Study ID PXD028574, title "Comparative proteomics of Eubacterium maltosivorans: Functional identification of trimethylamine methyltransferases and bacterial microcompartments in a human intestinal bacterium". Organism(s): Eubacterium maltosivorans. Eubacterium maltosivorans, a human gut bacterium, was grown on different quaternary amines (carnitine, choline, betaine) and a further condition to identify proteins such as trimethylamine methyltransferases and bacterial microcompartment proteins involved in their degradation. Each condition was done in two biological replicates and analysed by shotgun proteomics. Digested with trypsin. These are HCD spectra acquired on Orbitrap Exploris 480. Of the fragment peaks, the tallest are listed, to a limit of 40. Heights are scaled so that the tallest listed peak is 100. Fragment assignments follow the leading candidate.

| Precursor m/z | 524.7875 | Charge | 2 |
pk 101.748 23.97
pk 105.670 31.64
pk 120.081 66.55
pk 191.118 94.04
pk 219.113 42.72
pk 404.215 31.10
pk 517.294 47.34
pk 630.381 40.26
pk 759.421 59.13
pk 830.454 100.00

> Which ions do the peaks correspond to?
mz,ion
404.22,y4
517.29,y5
630.38,y6
759.42,y7
830.45,y8
219.11,b2
191.12,a2
120.08,F immonium

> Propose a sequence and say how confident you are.
AFAEILADAK
Confidence in the match: 0.99